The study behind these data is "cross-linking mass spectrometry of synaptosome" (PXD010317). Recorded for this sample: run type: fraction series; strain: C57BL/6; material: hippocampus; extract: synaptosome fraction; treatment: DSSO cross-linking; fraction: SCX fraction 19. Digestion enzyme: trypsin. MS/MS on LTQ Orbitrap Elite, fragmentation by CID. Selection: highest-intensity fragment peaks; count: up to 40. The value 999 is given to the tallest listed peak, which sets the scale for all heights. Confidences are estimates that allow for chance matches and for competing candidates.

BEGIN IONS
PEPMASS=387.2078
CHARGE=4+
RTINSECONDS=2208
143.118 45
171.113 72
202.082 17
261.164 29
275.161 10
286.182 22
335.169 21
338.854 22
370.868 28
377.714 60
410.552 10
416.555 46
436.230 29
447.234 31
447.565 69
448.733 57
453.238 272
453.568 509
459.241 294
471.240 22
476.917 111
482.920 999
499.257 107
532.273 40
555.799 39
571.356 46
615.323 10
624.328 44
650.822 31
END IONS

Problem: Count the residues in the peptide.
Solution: Residues: 15.

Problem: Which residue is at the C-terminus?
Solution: K, that is, lysine.

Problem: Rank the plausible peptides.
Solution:
* VAQHLTGAVHGDNVK, very high, 99%

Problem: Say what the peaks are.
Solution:
532.27 → y5
335.17 → y6^2
448.73 → y9^2
499.26 → y10^2
555.80 → y11^2
370.87 → y11^3
624.33 → y12^2
416.56 → y12^3
459.24 → y13^3
482.92 → y14^3
171.11 → b2
436.23 → b4
275.16 → b5^2
338.85 → b10^3
650.82 → b13^2
615.32 → y12-18^2
143.12 → a2

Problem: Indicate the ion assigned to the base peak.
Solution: m/z 482.920 = y14^3; the last 14 residues (AQHLTGAVHGDNVK), charge 3+.

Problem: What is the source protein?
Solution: Ectopic P granules protein 5 homolog (Epg5, Q80TA9), residues 1101 to 1115.